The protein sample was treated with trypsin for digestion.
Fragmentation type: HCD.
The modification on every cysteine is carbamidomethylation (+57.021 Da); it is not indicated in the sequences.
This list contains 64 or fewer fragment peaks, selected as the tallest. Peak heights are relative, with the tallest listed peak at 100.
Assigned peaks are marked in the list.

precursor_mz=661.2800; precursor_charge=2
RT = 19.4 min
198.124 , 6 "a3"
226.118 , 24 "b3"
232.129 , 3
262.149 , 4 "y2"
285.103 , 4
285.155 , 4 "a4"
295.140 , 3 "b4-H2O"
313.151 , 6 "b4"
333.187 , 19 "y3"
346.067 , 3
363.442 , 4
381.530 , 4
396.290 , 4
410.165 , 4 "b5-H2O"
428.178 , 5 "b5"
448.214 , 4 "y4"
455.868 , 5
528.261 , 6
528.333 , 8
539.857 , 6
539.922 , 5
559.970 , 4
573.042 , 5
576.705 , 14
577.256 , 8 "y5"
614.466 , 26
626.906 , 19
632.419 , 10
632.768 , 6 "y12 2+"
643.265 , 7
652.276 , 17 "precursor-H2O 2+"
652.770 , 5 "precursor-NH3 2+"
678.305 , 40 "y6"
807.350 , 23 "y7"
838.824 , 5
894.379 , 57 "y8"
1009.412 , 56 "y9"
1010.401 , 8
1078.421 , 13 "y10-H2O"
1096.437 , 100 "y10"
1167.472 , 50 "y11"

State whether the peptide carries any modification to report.
Negative.

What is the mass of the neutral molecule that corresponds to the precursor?
1320.545 Da [(m/z − 1.00728) × 2].

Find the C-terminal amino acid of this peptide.
That is arginine (R).

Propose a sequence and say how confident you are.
{"GPASDSETEDASR": "99%"}

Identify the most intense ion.
The annotation at m/z 1096.437 is y10, which stands for the last 10 residues (SDSETEDASR), charge 1+.

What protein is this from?
Protein IWS1 homolog (IWS1, Q96ST2), residues 310 to 322.